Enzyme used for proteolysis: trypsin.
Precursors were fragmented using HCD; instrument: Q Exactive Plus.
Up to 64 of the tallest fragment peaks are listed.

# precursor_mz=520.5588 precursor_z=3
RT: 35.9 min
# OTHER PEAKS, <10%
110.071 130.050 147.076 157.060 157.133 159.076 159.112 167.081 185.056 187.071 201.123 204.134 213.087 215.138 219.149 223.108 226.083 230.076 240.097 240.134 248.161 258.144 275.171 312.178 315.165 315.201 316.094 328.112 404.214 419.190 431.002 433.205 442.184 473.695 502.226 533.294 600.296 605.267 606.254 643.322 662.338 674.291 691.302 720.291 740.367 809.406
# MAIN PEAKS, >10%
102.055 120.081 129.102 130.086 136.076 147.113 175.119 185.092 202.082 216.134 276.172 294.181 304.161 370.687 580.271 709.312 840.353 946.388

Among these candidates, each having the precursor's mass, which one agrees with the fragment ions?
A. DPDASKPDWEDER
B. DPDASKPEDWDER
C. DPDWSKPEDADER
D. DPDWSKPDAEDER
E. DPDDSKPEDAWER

B fits best. Count the b and y ions that match: 8 for A, 10 for B, 6 for C, 6 for D and 5 for E.

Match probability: 99%
Explained peaks: 175.119: y1 | 304.161: y2 | 419.190: y3 | 605.267: y4 | 720.291: y5 | 946.388: y7 | 473.695: y7++ | 674.291: y11++ | 213.087: b2 | 328.112: b3 | 185.092: a2 | 102.055: imm. E